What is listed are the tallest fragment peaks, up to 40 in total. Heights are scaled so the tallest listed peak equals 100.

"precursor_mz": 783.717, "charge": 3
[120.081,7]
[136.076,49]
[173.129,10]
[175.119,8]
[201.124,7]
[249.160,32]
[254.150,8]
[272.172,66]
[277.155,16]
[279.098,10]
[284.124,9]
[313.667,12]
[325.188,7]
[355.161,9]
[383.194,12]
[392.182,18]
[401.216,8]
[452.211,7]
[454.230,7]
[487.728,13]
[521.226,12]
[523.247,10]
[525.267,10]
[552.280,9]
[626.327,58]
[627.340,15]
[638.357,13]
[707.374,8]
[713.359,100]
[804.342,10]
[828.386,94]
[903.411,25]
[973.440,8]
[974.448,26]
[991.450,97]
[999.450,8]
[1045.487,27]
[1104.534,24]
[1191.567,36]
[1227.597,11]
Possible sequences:
* IYDEPEGVAALSLYDSPQEPR - 0.99
PTMs: none | Backbone bonds with an ion: 16 of 20 | Protein: Docking protein 2 (DOK2, O60496) | Organism: Homo sapiens
Peak labels:
175.12,y1
272.17,y2
401.22,y3
626.33,y5
313.67,y5^2
713.36,y6
828.39,y7
991.45,y8
1104.53,y9
1191.57,y10
277.16,b2
392.18,b3
521.23,b4
804.34,b7
903.41,b8
974.45,b9
1045.49,b10
973.44,y8-18
1227.60,b12-18
249.16,a2
173.13,int. LS-28
201.12,int. LS
279.10,int. YD
284.12,int. PEG
355.16,int. PQE
383.19,int. PEGV
452.21,int. PQEP
454.23,int. PEGVA
525.27,int. PEGVAA
136.08,Y immonium

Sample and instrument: This sample is of Homo sapiens origin. Fragmented using HCD.